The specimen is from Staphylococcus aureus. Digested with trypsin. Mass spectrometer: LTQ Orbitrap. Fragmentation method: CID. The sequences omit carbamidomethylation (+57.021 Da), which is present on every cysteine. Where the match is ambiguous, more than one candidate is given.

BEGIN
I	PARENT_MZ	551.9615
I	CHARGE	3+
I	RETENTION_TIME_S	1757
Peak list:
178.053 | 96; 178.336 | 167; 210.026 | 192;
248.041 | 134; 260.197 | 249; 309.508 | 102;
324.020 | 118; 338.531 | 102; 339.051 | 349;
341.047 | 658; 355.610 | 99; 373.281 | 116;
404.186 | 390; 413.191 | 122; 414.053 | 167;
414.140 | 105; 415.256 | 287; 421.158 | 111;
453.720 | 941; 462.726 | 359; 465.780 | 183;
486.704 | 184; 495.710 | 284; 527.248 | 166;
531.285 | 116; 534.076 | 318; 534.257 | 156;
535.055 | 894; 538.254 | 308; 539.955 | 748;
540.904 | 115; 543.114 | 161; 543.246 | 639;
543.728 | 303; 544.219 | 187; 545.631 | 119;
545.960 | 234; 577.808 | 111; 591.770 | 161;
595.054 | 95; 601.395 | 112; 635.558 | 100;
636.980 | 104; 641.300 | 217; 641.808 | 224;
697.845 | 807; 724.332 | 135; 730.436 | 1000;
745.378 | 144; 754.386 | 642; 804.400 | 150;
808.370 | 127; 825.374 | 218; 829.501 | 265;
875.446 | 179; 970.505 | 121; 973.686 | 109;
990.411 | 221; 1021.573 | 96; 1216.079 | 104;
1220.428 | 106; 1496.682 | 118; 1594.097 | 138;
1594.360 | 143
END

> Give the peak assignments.
y2 (260.197) | y3 (373.281) | b7-18^2 (404.186) | b7^2 (413.191) | y7^2 (415.256) | b8-18^2 (453.720) | b8^2 (462.726) | y8^2 (465.780) | b9^2 (527.248) | parent-18^3 (545.960) | b10^2 (591.770) | y5 (601.395) | b11^2 (641.300) | b12^2 (697.845) | b6 (724.332) | y6 (730.436) | b13-18^2 (745.378) | b13^2 (754.386) | b7 (825.374) | y7 (829.501)

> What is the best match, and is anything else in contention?
HQIEDTTVEEVLIK (prob. 99%)

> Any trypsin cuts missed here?
No missed cleavages.

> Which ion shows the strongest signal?
Peak m/z 730.436 -> y6: the last 6 residues (EEVLIK), charge 1+.

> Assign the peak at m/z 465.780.
The peak at m/z 465.780 is the ion y8^2, which here means the last 8 residues (TVEEVLIK), charge 2+.

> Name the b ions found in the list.
b6, b7, b8, b9, b10, b11, b12 and b13.